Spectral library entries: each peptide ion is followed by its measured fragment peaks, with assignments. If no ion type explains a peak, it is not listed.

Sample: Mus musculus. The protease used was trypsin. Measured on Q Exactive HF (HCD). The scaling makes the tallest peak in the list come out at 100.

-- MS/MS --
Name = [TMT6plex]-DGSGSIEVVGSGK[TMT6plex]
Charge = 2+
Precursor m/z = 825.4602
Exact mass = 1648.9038
• 230.170 <100> whole tag
• 345.197 <31> b1
• 376.276 <32> y1
• 402.219 <9> b2
• 433.296 <15> y2
• 461.256 <9> a3
• 489.251 <14> b3
• 520.328 <15> y3
• 546.272 <11> b4
• 577.351 <54> y4
• 605.309 <9> a5
• 615.293 <4> b5-H2O
• 633.304 <30> b5
• 676.419 <33> y5
• 718.394 <11> a6
• 728.379 <5> b6-H2O
• 746.388 <20> b6
• 775.487 <16> y6
• 816.453 <10> p-H2O^2
• 847.435 <8> a7
• 857.420 <5> b7-H2O
• 875.430 <63> b7
• 886.518 <4> y7-H2O
• 904.530 <18> y7
• 946.505 <8> a8
• 974.499 <38> b8
• 1017.611 <4> y8
• 1073.566 <26> b9
• 1104.645 <7> y9
• 1130.590 <5> b10
• 1161.671 <4> y10
• 1199.603 <4> b11-H2O
• 1217.616 <6> b11
• 1274.641 <4> b12
• 1305.721 <10> y12
Match confidence: 99%

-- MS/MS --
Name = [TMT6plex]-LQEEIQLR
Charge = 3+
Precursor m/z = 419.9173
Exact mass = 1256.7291
• 101.071 <16> Imm-Q
• 102.055 <67> Imm-E
• 112.087 <5> Imm-R-NH3
• 157.108 <3> y1-H2O
• 158.092 <30> y1-NH3
• 175.119 <77> y1
• 214.155 <9> int IQ-CO
• 230.170 <67> whole tag
• 241.082 <27> int EE-H2O
• 242.150 <14> int IQ
• 259.092 <4> int EE
• 271.176 <17> y2-NH3
• 288.203 <37> y2
• 315.259 <38> a1
• 343.254 <100> b1
• 398.251 <12> y3-H2O
• 399.235 <31> y3-NH3
• 416.261 <84> y3
• 443.317 <14> a2
• 454.286 <14> b2-NH3
• 471.313 <80> b2
• 512.319 <3> y4-NH3
• 529.345 <67> y4
• 572.360 <29> a3
• 583.328 <14> b3-NH3
• 600.355 <60> b3
• 640.377 <10> y5-H2O
• 658.388 <19> y5
• 701.403 <17> a4
• 712.370 <5> b4-NH3
• 729.397 <34> b4
• 769.418 <3> y6-H2O
• 787.431 <6> y6
Match confidence: 99%

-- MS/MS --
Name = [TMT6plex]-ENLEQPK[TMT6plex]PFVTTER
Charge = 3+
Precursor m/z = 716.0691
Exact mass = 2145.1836
• 101.071 <10> Imm-Q
• 102.055 <10> Imm-E
• 112.087 <7> Imm-R-NH3
• 120.081 <10> Imm-F
• 158.092 <7> y1-NH3
• 175.119 <49> y1
• 217.134 <7> int PF-CO
• 228.134 <5> int NL
• 230.170 <100> whole tag
• 245.129 <13> int PF
• 331.218 <11> a1
• 359.213 <21> b1
• 445.261 <6> a2
• 455.318 <5> int PK[TMT6plex]
• 473.256 <28> b2
• 506.257 <7> y4
• 558.345 <14> a3
• 586.340 <30> b3
• 605.326 <6> y5
• 649.379 <30> b7^2
• 652.382 <21> y9^2
• 707.899 <5> y10-NH3^2
• 710.394 <6> p-NH3^3
• 771.440 <11> b9^2
• 815.445 <8> a5
• 820.973 <6> b10^2
• 843.441 <36> b5
• 849.446 <48> y7
• 894.494 <6> y13^2
• 1303.755 <15> y9
Match confidence: 99%

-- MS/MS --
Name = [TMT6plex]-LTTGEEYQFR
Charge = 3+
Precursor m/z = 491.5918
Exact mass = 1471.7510
• 101.071 <12> Imm-Q
• 102.055 <62> Imm-E
• 112.087 <9> Imm-R-NH3
• 120.081 <31> Imm-F
• 136.076 <100> Imm-Y
• 141.066 <8> int TG-H2O
• 158.092 <35> y1-NH3
• 159.076 <10> int TG
• 175.119 <58> y1
• 187.071 <20> int GE
• 230.170 <69> whole tag
• 292.129 <15> int YQ
• 305.161 <23> y2-NH3
• 315.259 <27> a1
• 322.187 <40> y2
• 343.254 <62> b1
• 416.307 <10> a2
• 426.291 <21> b2-H2O
• 433.219 <28> y3-NH3
• 444.302 <45> b2
• 450.246 <38> y3
• 517.355 <12> a3
• 527.339 <19> b3-H2O
• 545.349 <35> b3
• 574.376 <7> a4
• 584.361 <12> b4-H2O
• 596.283 <6> y4-NH3
• 602.371 <48> b4
• 613.309 <55> y4
• 703.419 <26> a5
• 724.342 <14> y5-H2O
• 731.414 <38> b5
• 742.352 <31> y5
• 832.462 <8> a6
• 860.455 <12> b6
Match confidence: 99%

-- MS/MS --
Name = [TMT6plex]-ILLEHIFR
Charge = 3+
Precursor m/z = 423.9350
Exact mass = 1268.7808
• 102.055 <14> Imm-E
• 110.072 <100> Imm-H
• 112.087 <3> Imm-R-NH3
• 120.081 <13> Imm-F
• 158.092 <6> y1-NH3
• 175.119 <40> y1
• 223.155 <13> int HI-CO
• 230.170 <29> whole tag
• 249.098 <11> int EH-H2O
• 251.150 <10> int HI
• 267.108 <8> int EH
• 286.669 <4> y4^2
• 305.160 <17> y2-NH3
• 315.259 <20> a1
• 322.187 <29> y2
• 343.254 <58> b1
• 362.182 <4> int LEH-H2O
• 380.193 <6> int LEH
• 418.245 <3> y3-NH3
• 428.343 <9> a2
• 435.271 <41> y3
• 456.338 <74> b2
• 541.427 <4> a3
• 569.422 <30> b3
• 572.330 <17> y4
• 670.470 <6> a4
• 698.466 <22> b4
• 701.372 <7> y5
• 814.457 <4> y6
Match confidence: 99%